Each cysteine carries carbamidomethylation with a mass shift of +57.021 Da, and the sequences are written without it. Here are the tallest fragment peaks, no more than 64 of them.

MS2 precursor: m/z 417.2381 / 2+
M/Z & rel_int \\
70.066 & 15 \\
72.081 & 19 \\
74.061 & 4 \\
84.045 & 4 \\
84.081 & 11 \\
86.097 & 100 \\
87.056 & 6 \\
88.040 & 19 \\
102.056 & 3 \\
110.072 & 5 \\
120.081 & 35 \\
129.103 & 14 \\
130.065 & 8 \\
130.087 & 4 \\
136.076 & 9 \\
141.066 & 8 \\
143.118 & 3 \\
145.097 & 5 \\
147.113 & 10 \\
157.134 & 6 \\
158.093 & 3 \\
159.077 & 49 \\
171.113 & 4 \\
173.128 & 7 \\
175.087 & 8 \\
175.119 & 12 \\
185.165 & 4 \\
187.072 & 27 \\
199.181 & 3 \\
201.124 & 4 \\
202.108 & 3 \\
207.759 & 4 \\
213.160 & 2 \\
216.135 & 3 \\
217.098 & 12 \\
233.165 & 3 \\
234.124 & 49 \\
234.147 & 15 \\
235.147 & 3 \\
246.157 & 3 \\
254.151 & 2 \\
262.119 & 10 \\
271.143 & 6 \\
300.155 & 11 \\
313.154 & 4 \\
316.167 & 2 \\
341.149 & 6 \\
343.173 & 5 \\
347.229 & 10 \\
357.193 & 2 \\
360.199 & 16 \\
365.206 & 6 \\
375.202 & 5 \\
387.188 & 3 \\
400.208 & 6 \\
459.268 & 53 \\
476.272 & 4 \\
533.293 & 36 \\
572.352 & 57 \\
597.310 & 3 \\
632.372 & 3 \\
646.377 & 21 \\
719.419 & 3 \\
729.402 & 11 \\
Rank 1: NFLVNAR, 0.99
Modifications: none
Molecular formula: C37H60N12O10
Error: +7.3 ppm
Bonds covered: 6 of 6
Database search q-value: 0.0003
Observed mass: 832.462 Da
Matched peaks: 72.081 imm. V, 86.097 imm. L/I, 87.056 a1, 120.081 imm. F, 158.093 y1-NH3, 175.119 y1, 185.165 internal LV-CO, 213.160 internal LV, 234.124 a2, 246.157 y2, 262.119 b2, 343.173 y3-NH3, 357.193 b3-H2O, 360.199 y3, 375.202 b3, 459.268 y4, 572.352 y5, 719.419 y6

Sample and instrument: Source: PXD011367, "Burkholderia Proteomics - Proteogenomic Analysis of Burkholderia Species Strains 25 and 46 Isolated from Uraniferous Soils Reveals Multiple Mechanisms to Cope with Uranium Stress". The sample is from Burkholderia sp. H5.7(2011). Experimental condition: strain: SRS-46; genome: SAMN08567954; material: cells; treatment: uranyl nitrate; dose: 1000 µM uranium; time: 1 day; medium: 4 M medium with 0.04% yeast extract. Enzyme used for proteolysis: trypsin. Recorded on Q Exactive.